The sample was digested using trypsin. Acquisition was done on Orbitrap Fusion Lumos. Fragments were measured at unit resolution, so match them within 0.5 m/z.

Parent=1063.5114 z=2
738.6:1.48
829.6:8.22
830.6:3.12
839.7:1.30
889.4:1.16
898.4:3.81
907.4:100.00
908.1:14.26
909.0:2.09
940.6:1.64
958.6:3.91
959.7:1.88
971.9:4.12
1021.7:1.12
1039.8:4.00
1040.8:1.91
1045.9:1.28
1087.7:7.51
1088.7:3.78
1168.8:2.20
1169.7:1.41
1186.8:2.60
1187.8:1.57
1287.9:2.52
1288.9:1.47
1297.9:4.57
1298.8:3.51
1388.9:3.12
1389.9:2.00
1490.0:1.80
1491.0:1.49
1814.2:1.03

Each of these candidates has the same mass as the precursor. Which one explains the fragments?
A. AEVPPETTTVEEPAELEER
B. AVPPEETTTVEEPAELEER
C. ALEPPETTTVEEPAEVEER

C; ALEPPETTTVEEPAEVEER. The number of matched b and y ions is 0 for A, 0 for B and 15 for C.

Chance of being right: 99%
Interpreted peaks: {"907.4": "y16^2", "829.6": "y7", "1087.7": "y9", "1297.9": "b12", "971.9": "y17^2", "1039.8": "b10", "958.6": "y8", "898.4": "y16-H2O^2", "1088.7": "y9 13C", "1298.8": "b12 13C", "1388.9": "y12", "830.6": "y7 13C", "1186.8": "y10", "1287.9": "y11", "1389.9": "y12 13C", "1040.8": "b10 13C", "959.7": "y8 13C", "1187.8": "y10 13C", "738.6": "b7", "1288.9": "y11 13C", "839.7": "b8", "1021.7": "b10-H2O"}